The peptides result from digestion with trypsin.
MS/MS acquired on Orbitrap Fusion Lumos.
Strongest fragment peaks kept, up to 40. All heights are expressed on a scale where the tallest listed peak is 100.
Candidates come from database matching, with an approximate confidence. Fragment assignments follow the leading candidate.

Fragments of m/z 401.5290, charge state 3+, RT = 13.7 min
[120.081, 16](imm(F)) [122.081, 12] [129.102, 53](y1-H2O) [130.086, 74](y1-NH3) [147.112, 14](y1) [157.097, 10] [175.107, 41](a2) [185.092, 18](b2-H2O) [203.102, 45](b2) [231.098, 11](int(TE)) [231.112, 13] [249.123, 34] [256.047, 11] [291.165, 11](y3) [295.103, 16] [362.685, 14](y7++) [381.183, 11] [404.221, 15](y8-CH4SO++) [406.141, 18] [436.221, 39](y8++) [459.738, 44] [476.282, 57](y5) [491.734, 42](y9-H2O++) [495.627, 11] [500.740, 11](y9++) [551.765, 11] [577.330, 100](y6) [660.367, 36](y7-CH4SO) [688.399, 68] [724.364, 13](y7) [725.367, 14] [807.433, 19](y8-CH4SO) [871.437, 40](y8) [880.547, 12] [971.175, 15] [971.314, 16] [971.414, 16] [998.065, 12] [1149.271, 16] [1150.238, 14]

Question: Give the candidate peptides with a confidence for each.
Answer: TTEFM[+15.9949]TGKGSK
Conf.: 0.99

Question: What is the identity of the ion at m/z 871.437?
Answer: The signal at m/z 871.437 corresponds to y8, namely the last 8 residues (FMTGKGSK), charge 1+.